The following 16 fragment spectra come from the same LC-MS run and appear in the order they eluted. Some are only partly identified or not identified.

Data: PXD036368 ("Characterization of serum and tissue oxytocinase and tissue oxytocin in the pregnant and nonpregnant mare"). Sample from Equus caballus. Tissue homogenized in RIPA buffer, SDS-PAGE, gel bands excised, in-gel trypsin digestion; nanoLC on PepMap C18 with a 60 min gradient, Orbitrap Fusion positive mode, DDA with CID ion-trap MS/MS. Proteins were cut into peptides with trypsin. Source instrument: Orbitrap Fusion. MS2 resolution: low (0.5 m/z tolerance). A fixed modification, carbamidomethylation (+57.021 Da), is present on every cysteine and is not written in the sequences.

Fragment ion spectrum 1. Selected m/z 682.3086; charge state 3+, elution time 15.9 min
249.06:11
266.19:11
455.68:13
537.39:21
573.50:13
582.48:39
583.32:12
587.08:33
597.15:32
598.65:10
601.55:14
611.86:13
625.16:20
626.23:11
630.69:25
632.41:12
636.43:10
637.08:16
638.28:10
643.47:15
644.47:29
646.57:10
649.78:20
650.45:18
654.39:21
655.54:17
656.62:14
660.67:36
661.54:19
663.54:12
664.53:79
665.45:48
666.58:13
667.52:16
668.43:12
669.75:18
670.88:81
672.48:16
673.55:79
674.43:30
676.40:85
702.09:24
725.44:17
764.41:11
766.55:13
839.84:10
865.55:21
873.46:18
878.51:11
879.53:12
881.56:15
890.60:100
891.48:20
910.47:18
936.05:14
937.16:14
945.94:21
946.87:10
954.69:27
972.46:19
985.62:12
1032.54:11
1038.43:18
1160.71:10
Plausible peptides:
- HQTFEN[Deamidated]DVYGQAEHVNR (95%)
Bonds covered: 13 of 16 | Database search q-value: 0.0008 | Source protein: Spectrin alpha, erythrocytic 1 (SPTA1, F6ZK25) | Measured neutral mass: 2043.904 Da
Marked peaks: {"y5": 654.39, "y6": 725.44, "y8": 910.47, "y8++": 455.68, "y9++": 537.39, "y10++": 587.08, "y11++": 644.47, "y12++": 702.09, "y13++": 766.55, "y14++": 839.84, "y15++": 890.60, "y16++": 954.69, "b2": 266.19, "b5": 643.47, "b7": 873.46, "b8": 972.46, "b10++": 597.15, "b11++": 660.67, "b16++": 936.05, "p-H2O+++": 676.40}

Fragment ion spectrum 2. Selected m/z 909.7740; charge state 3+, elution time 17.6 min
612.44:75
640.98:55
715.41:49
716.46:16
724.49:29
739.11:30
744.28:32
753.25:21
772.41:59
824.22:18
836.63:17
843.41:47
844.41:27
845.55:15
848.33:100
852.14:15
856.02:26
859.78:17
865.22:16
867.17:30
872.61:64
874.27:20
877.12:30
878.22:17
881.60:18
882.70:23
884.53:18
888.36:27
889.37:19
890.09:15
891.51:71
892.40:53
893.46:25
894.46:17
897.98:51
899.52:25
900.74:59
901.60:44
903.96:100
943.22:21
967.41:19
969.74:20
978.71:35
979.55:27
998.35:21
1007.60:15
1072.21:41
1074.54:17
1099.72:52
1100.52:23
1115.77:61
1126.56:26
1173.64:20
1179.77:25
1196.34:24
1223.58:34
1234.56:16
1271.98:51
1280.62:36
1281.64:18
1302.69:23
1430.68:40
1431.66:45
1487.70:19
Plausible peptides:
- QGPSGASGERGPP[Oxidation]GPVGPP[Oxidation]GLAGPP[Oxidation]GESGR (35%)
- something else (65%)
Measured neutral mass: 2726.300 Da
Marked peaks: {"y7": 715.41, "y8": 772.41, "y9": 843.41, "y12": 1126.56, "y13": 1223.58, "y13++": 612.44, "y14": 1280.62, "y14++": 640.98, "y16++": 739.11, "y18++": 824.22, "y19++": 872.61, "y20++": 900.74, "y23++": 1072.21, "y24++": 1115.77, "y26++": 1179.77, "y28++": 1271.98, "y28+++": 848.33, "y29+++": 867.17, "b16++": 724.49, "b21++": 943.22, "b22++": 978.71, "b11-NH3": 967.41, "b14-NH3": 1234.56, "b17-NH3": 1487.70, "b9-H2O or b17++": 753.25, "p-H2O+++": 903.96, "y7 13C": 716.46, "y9 13C": 844.41, "y14 13C": 1281.64}

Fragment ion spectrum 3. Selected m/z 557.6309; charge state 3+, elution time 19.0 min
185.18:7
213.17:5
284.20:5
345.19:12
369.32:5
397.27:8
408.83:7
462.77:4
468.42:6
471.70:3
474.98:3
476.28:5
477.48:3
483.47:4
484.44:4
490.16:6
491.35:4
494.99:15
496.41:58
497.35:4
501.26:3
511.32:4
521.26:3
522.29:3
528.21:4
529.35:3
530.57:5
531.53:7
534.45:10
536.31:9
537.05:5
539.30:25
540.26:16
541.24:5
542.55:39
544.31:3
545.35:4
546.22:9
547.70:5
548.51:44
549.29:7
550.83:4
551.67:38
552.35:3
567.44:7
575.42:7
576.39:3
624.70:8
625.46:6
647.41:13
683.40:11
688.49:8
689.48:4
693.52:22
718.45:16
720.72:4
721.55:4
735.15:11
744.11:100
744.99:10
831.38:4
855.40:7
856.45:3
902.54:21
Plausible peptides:
- AITHMEGDKLVS[Formyl]TIK (50%)
- AITHMEGDKLVST[Formyl]IK (40%)
Source protein: Fatty acid-binding protein, liver (FABP1, F6UL59) | Measured neutral mass: 1669.871 Da
Marked peaks, assuming the first: {"y4": 476.28, "y5": 575.42, "y6": 688.49, "y6++": 345.19, "y7++": 408.83, "y9++": 494.99, "y11++": 624.70, "y12++": 693.52, "y13++": 744.11, "y13+++": 496.41, "b2": 185.18, "b6": 683.40, "b8": 855.40, "b10++": 548.51, "y13-H2O++": 735.15, "b5-H2O": 536.31, "p-H2O+++": 551.67, "y5 13C": 576.39, "y6 13C": 689.48, "b8 13C": 856.45}

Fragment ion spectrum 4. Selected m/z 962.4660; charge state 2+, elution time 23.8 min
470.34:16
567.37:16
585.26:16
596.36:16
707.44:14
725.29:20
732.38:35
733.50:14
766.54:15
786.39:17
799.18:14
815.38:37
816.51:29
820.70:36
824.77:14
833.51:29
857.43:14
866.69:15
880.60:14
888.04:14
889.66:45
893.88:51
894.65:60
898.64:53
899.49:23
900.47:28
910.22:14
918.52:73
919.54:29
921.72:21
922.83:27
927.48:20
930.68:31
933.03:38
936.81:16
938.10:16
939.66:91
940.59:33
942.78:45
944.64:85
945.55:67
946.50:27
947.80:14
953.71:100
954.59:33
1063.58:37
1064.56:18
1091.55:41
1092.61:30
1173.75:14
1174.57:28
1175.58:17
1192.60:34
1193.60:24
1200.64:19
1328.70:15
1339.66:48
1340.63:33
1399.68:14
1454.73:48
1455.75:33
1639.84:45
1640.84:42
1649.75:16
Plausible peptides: not identified
Measured neutral mass: 1922.917 Da

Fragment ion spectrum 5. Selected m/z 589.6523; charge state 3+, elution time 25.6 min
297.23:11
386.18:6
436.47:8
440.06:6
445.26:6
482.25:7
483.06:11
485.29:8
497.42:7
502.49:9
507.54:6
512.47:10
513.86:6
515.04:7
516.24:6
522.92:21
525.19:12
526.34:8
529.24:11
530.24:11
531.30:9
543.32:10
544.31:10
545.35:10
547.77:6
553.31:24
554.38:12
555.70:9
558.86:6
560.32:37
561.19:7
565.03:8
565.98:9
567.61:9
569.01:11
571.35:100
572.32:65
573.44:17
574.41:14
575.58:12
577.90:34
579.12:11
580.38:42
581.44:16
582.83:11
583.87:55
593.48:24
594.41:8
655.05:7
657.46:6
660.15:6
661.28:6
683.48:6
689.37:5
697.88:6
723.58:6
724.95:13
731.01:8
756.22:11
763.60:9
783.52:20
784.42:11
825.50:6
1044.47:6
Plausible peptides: unassigned
Measured neutral mass: 1765.935 Da

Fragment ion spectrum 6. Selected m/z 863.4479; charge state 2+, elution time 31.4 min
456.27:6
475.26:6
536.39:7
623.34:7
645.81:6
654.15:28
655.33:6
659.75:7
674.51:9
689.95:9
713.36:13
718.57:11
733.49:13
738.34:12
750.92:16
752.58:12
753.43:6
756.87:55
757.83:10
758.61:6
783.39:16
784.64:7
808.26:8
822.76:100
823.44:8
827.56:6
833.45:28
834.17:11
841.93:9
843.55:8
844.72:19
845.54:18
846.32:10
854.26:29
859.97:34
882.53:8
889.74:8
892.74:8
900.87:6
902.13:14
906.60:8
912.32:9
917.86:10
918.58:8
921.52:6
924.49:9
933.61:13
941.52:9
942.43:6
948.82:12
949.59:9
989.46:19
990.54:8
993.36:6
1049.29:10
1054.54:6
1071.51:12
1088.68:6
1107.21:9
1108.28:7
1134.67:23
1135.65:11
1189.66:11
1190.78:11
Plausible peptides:
- EAVHVTVPDTITEWK as its M+1 isotope (80%)
- something else (20%)
Measured neutral mass: 1724.881 Da (M+1 peak)
Marked peaks: {"y8": 989.46, "y9": 1088.68, "y10": 1189.66, "y12++": 713.36, "b5": 536.39, "b8": 833.45, "y9-NH3": 1071.51, "p-H2O++": 854.26, "y8 13C": 990.54, "y10 13C": 1190.78}

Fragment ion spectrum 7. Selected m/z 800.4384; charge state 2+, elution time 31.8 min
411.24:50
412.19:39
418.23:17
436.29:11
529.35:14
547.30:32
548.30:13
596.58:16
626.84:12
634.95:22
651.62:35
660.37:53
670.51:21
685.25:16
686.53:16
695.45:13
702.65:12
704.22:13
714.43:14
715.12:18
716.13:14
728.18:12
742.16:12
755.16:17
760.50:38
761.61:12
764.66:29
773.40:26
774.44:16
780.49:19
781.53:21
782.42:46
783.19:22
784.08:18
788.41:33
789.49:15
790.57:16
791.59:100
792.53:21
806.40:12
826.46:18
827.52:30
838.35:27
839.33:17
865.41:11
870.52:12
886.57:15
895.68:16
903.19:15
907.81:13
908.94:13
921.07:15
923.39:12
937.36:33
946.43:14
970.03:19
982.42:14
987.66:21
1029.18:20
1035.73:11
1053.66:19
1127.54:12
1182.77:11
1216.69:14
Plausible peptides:
- QAALTQTLLIEN[Deamidated]GAR (95%)
Bonds covered: 7 of 14 | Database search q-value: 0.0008 | Source protein: Integrin subunit alpha 5 (ITGA5, A0A5F5PIJ7) | Measured neutral mass: 1598.862 Da
Marked peaks: {"y4": 418.23, "y5": 547.30, "y6": 660.37, "y7": 773.40, "y8": 886.57, "y9": 987.66, "y11": 1216.69, "b7": 714.43, "b8": 827.52, "b10": 1053.66, "b11": 1182.77, "b10-H2O": 1035.73, "p-H2O++": 791.59, "y5 13C": 548.30, "y7 13C": 774.44}

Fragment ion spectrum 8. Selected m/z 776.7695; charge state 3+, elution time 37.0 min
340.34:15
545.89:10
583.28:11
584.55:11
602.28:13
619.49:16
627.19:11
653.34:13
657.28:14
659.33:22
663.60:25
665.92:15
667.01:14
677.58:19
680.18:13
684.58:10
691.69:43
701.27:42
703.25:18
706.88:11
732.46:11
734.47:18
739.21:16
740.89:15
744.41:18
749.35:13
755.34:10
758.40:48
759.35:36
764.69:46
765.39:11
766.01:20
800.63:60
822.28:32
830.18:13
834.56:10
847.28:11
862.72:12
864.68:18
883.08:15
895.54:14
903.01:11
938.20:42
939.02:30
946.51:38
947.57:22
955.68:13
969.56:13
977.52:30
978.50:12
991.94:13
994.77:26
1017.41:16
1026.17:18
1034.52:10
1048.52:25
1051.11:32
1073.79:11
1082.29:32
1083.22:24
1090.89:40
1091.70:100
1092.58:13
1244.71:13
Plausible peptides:
- ILLLFKPQQYHPDVPYVTR as its M+1 isotope (99%)
Bonds covered: 11 of 18 | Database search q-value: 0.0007 | Source protein: Anion exchange protein (SLC4A1, Q2Z1P9) | Measured neutral mass: 2327.287 Da (M+1 peak)
Marked peaks: {"y6": 734.47, "y8": 946.51, "y13++": 800.63, "y14++": 864.68, "y15++": 938.20, "y16++": 994.77, "y16+++": 663.60, "y17++": 1051.11, "y17+++": 701.27, "b3": 340.34, "b10": 1244.71, "b11++": 691.69, "b14++": 847.28, "b15++": 895.54, "b16++": 977.52, "y8 13C": 947.57}

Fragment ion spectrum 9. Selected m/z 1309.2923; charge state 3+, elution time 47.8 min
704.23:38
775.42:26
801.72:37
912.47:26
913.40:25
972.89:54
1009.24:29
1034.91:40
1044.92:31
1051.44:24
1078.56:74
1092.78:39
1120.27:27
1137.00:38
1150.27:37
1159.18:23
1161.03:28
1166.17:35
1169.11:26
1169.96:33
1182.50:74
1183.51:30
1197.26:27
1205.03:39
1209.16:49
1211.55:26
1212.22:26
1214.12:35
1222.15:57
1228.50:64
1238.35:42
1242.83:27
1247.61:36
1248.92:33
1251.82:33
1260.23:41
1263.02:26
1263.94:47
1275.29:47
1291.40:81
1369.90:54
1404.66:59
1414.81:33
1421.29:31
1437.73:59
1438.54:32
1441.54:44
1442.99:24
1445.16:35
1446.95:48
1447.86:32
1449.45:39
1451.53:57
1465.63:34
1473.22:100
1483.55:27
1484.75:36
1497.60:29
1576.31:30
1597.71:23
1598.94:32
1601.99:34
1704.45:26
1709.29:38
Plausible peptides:
- EIGEATEHLTQLEAELTDVQDENFNANHALSSLER as its M+2 isotope (90%)
Bonds covered: 10 of 34 | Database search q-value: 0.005 | Source protein: Laminin subunit beta 2 (LAMB2, F7BK38) | Measured neutral mass: 3924.855 Da (M+2 peak)
Marked peaks: {"y6": 704.23, "y7": 775.42, "y8": 912.47, "y11": 1211.55, "y17++": 972.89, "y20++": 1137.00, "y28++": 1597.71, "b13": 1451.53, "b26++": 1449.45, "b32+++": 1169.96, "y9-NH3": 1009.24, "b27-H2O++": 1497.60}

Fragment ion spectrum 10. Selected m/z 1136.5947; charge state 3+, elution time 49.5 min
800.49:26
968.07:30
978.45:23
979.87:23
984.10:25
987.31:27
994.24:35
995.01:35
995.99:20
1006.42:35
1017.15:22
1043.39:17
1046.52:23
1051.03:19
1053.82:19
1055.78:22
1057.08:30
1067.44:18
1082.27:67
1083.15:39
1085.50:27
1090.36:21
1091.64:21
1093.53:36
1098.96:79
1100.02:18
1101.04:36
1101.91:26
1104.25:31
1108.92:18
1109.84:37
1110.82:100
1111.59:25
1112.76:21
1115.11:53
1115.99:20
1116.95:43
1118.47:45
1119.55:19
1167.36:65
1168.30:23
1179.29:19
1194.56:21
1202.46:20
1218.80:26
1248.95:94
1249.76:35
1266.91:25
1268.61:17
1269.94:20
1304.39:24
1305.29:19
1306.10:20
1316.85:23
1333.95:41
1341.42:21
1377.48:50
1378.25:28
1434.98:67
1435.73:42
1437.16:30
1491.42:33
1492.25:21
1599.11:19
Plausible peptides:
- IPSQIDSGLYLGANYLTATQNLRETAAEVAAR as its M+1 isotope (90%)
Bonds covered: 10 of 31 | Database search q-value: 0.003 | Source protein: Lactotransferrin (LTF, O77811) | Measured neutral mass: 3406.762 Da (M+1 peak)
Marked peaks: {"y20++": 1082.27, "y21++": 1110.82, "y22++": 1167.36, "y23++": 1248.95, "y25++": 1333.95, "y26++": 1377.48, "y27++": 1434.98, "y28++": 1491.42, "y30++": 1599.11, "y31+++": 1098.96, "y19++ or a10": 1046.52}

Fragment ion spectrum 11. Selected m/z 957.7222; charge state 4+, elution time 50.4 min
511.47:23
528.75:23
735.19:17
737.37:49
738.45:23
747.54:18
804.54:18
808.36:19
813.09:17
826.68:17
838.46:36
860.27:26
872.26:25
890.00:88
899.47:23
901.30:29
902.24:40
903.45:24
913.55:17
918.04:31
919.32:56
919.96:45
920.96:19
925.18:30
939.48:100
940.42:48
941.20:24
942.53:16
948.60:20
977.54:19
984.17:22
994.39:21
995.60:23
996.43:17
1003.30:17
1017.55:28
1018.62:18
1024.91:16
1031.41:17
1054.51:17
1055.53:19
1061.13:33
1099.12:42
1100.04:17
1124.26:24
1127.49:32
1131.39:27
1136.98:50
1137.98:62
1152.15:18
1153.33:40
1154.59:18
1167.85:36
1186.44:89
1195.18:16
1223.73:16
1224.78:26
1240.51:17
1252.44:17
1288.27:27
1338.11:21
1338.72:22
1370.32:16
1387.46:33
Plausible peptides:
- TGLFNDETVFAKDEVTCVGHIIGAVVTDTPEHAQR as its M+1 isotope (85%)
- something else (15%)
Bonds covered: 14 of 34 | Source protein: Xanthine dehydrogenase/oxidase (LOC100054601, A0A3Q2H3V8) | Measured neutral mass: 3826.860 Da (M+1 peak)
Marked peaks: {"y4": 511.47, "y6": 737.37, "y7": 838.46, "y9": 1054.51, "y10": 1153.33, "y14++": 747.54, "y17++": 901.30, "y22++": 1195.18, "y27+++": 984.17, "y30+++": 1099.12, "y31+++": 1136.98, "b9": 977.54, "b21++": 1167.85, "b24++": 1288.27, "b25++": 1338.11, "b26++": 1387.46, "b32+++": 1152.15, "y6 13C": 738.45}

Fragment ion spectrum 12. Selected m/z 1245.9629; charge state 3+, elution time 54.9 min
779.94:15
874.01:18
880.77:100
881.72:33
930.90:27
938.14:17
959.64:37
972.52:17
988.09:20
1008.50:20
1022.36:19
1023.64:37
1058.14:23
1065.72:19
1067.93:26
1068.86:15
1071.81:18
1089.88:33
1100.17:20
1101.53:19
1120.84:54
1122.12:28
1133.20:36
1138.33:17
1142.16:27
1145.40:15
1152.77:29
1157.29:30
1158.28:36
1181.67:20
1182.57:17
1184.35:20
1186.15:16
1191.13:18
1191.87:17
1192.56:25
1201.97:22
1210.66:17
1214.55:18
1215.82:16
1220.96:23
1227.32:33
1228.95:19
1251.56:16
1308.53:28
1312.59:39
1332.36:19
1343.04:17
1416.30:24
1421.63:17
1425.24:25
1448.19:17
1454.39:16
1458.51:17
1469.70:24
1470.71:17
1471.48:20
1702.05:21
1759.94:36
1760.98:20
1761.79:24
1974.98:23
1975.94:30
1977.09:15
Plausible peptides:
- ILVCLLQGSRDDVSGFVDPGLALQDAQDLYAAGEK as its M+2 isotope (75%)
- ILVCLLQ[Deamidated]GSRDDVSGFVDPGLALQDAQDLYAAGEK as its M+1 isotope (10%)
Source protein: Annexin (LOC100052045, A0A5F5Q0A5) | Measured neutral mass: 3734.867 Da (M+2 peak)
Marked peaks, assuming the first: {"y12": 1308.53, "y13": 1421.63, "y17": 1759.94, "y18++": 938.14, "y21++": 1089.88, "y22++": 1133.20, "b13": 1469.70, "b17++": 930.90, "b18": 1974.98, "b18++": 988.09, "b22++": 1157.29, "y17++ or b16++": 880.77, "b13 13C": 1470.71, "b18 13C": 1975.94}

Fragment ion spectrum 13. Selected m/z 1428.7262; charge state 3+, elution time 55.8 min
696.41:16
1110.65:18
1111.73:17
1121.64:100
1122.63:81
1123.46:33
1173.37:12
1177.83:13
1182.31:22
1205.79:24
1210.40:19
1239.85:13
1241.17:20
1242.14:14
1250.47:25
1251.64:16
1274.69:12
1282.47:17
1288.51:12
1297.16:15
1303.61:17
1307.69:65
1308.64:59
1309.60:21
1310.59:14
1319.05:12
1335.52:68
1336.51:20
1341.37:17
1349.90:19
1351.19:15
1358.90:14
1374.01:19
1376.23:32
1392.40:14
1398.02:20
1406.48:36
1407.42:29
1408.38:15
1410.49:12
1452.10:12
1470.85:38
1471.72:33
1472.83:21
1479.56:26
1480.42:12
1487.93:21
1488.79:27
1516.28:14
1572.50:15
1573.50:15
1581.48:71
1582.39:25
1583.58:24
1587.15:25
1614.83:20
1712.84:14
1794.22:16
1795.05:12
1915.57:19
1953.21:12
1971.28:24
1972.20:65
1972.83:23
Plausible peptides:
- TTEIIHSTLNPTWDQTIIFDEIEIYGEPQTVLQNPPK as its M+3 isotope (75%)
- TTEIIHSTLN[Deamidated]PTWDQTIIFDEIEIYGEPQTVLQNPPK as its M+2 isotope (10%)
- something else (15%)
Source protein: Myoferlin (MYOF, A0A9L0RZW6) | Measured neutral mass: 4283.157 Da (M+3 peak)
Marked peaks, assuming the first: {"y6": 696.41, "y10": 1121.64, "y11": 1250.47, "y12": 1307.69, "y13": 1470.85, "y15": 1712.84, "y31++": 1794.22, "b10": 1110.65, "b23++": 1349.90, "b24++": 1406.48, "b25++": 1487.93, "b26++": 1516.28, "b34++": 1971.28, "y10 13C": 1122.63, "y11 13C": 1251.64, "y13 13C": 1471.72}

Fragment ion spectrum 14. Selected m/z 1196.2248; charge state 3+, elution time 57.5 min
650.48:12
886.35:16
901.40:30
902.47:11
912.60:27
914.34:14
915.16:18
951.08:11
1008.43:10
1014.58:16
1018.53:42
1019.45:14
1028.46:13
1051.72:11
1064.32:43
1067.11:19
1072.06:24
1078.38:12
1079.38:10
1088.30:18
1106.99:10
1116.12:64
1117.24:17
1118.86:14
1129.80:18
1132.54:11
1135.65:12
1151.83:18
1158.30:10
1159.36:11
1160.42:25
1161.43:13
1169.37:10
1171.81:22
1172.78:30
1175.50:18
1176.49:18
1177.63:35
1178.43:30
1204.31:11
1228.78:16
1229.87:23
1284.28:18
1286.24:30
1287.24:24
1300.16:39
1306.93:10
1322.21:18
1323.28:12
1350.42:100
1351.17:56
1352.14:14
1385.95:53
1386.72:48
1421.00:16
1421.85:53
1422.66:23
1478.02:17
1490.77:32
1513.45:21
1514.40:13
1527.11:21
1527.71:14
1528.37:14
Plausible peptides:
- EETAEALAAGADIGEFSVGGM[Oxidation]DFSLFKEVFESSK as its M+2 isotope (90%)
Bonds covered: 7 of 33 | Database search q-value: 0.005 | Source protein: UDP-glucose ceramide glucosyltransferase-like 1 (UGGT1, A0A3Q2GVI2) | Measured neutral mass: 3585.653 Da (M+2 peak)
Marked peaks: {"y16++": 912.60, "y22++": 1228.78, "y23++": 1286.24, "y25++": 1350.42, "y26++": 1385.95, "y28++": 1478.02, "y29++": 1513.45, "b9": 886.35, "b11": 1014.58, "b24-H2O++": 1177.63}

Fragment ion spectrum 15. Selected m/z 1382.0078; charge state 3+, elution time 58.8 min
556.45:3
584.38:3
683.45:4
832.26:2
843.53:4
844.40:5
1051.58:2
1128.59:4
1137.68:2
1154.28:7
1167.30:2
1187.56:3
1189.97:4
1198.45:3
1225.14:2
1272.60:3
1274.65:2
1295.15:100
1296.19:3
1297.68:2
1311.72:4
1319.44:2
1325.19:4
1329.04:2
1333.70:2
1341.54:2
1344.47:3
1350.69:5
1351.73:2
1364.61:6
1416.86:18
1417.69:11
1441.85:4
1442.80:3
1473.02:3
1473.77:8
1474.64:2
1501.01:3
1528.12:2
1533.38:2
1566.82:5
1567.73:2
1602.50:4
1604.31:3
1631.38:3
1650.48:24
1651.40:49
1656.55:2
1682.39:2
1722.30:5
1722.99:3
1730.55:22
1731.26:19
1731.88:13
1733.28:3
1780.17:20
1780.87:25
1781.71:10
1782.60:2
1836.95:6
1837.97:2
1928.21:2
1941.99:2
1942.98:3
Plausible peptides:
- LFPLIVCPAWIPELN[Deamidated]SVEHGEEGISFGASCPLSCVEK as its M+1 isotope (90%)
Bonds covered: 11 of 36 | Measured neutral mass: 4143.002 Da (M+1 peak)
Marked peaks: {"y22++": 1189.97, "y26++": 1416.86, "y27++": 1473.77, "y28++": 1566.82, "y29++": 1602.50, "y30++": 1650.48, "y31++": 1730.55, "y32++": 1780.17, "y33++": 1836.95, "y35++": 1941.99, "b5": 584.38, "b6": 683.45, "b7": 843.53, "b30++": 1656.55, "b20-H2O++": 1128.59, "b23++ or y35+++": 1295.15}

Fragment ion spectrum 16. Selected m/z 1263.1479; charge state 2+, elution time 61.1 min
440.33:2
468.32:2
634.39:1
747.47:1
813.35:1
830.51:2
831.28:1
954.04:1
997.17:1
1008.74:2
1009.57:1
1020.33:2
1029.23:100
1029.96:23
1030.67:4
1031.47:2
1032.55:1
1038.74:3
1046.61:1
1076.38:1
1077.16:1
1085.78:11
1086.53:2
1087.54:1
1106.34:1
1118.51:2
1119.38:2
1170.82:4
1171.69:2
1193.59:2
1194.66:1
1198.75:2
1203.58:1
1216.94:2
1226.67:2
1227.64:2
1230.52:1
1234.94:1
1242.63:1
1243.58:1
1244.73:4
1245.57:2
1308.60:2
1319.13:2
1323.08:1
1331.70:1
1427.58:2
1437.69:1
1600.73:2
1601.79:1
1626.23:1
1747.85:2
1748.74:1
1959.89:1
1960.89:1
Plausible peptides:
- AIGLLPPDFYEDSETEINFLLK as its M+1 isotope (99%)
Bonds covered: 5 of 21 | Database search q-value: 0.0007 | Source protein: Angiotensin-converting enzyme (ACE2, A0A9L0TPT7) | Measured neutral mass: 2524.281 Da (M+1 peak)
Marked peaks: {"y6": 747.47, "y10": 1193.59, "y17++": 1029.23, "y18++": 1085.78, "y20++": 1170.82, "b5": 468.32, "y10 13C": 1194.66}